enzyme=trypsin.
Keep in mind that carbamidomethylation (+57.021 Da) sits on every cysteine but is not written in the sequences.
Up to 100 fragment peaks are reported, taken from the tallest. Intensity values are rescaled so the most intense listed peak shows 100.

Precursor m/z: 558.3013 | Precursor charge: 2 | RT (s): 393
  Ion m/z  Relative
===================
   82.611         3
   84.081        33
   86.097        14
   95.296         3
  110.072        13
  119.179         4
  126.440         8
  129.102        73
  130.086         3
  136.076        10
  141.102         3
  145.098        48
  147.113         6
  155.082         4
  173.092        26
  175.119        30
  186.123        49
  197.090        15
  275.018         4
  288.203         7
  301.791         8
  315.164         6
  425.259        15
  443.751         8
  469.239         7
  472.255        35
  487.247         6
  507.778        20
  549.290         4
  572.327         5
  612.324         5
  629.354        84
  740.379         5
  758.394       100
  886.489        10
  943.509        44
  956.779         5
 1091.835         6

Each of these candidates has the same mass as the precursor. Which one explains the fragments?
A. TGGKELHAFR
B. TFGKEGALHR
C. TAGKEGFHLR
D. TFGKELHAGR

C: TAGKEGFHLR. Tally of matched b and y ions: 2 for A, 3 for B, 13 for C and 2 for D.

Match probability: 0.99
Labelled peaks: 84.081 = immonium K-NH3, 86.097 = immonium L/I, 110.072 = immonium H, 145.098 = a(2), 155.082 = b(2)-H2O, 173.092 = b(2), 175.119 = y(1), 186.123 = int(GK), 288.203 = y(2), 315.164 = int(GKE), 425.259 = y(3), 443.751 = y(7)++, 469.239 = b(5)-H2O, 472.255 = y(8)++, 487.247 = b(5), 507.778 = y(9)++, 549.290 = precursor-H2O++, 572.327 = y(4), 612.324 = y(5)-NH3, 629.354 = y(5), 740.379 = y(6)-H2O, 758.394 = y(6), 886.489 = y(7), 943.509 = y(8)